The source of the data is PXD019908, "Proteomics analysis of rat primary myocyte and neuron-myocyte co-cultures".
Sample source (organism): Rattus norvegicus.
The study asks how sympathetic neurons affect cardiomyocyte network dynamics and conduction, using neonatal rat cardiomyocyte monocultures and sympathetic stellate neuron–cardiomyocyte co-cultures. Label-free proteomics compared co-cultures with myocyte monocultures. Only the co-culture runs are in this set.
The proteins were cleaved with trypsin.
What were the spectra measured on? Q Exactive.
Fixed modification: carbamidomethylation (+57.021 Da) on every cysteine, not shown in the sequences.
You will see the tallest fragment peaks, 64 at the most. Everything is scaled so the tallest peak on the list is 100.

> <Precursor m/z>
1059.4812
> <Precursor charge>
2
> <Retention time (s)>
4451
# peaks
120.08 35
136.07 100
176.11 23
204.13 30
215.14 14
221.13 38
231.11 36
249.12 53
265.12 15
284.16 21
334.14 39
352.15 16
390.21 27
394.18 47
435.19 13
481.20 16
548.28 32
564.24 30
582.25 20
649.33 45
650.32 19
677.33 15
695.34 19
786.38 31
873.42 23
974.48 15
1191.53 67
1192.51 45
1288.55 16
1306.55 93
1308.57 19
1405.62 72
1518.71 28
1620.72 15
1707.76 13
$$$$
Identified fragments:
* 204.13 = y2
* 390.21 = y3
* 548.28 = y5
* 649.33 = y6
* 786.38 = y7
* 873.42 = y8
* 974.48 = y9
* 1191.53 = y11
* 1306.55 = y12
* 1405.62 = y13
* 1518.71 = y14
* 249.12 = b2
* 1288.55 = y12-H2O
* 231.11 = b2-H2O
* 394.18 = b3-H2O
* 481.20 = b4-H2O
* 582.25 = b5-H2O
* 695.34 = b6-H2O
* 221.13 = a2
* 215.14 = int. TL
* 265.12 = int. TY
* 334.14 = int. TYS-H2O
* 352.15 = int. TYS
* 120.08 = imm(F)
* 136.07 = imm(Y)
Assignment: FTYSTLVDGCTSHTGTWGK
Assignment confidence: 0.99
PTMs: only the fixed ones
Monoisotopic mass: 2116.9524 Da
Precursor error: -2.2 ppm
Bonds covered: 12 of 18
Protein: Collagen alpha-1(I) chain (Col1a1, P02454)
Residues: 1395-1413